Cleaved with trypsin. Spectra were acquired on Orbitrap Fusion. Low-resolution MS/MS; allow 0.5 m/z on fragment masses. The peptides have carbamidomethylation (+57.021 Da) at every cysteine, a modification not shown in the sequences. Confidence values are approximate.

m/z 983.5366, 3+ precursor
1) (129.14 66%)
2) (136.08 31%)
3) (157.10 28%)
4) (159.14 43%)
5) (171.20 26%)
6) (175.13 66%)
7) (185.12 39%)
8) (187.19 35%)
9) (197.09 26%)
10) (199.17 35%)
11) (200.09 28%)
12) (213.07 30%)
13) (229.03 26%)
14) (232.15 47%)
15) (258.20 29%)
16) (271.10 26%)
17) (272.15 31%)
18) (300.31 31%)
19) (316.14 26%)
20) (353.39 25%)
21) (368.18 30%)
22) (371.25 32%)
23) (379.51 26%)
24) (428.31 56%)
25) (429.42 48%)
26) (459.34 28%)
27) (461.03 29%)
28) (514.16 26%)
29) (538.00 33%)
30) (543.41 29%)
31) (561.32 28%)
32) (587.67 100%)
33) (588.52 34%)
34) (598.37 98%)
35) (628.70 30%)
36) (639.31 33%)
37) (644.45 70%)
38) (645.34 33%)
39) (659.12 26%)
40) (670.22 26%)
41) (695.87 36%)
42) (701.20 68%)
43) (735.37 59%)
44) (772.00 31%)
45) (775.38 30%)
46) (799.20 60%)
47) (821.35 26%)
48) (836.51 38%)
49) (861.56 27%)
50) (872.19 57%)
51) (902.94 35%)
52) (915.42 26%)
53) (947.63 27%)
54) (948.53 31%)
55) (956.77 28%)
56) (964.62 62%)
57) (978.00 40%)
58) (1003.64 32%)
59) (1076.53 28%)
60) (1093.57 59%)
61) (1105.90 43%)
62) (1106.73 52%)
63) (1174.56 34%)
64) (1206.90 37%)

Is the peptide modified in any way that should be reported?
No.

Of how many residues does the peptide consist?
Number of residues: 27.

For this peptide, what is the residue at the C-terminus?
R = arginine.

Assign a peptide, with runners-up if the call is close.
- VTDVSHVHALDLLLTQLEQTHGLPVGR: secure

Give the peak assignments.
ion	m/z
y1	175.13
y2	232.15
y4	428.31
y5^2	271.10
y6	598.37
y7	735.37
y7^2	368.18
y8	836.51
y9	964.62
y10	1093.57
y14^2	775.38
b3	316.14
b6	639.31
b11	1174.56
b12^2	644.45
b13^2	701.20
b16^2	872.19
y1-18	157.10
y10-17	1076.53

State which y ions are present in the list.
y1, y2, y4, y5, y6, y7, y8, y9, y10 and y14.

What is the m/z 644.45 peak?
You are looking at b12^2 at m/z 644.45, which corresponds to the first 12 residues (VTDVSHVHALDL), charge 2+.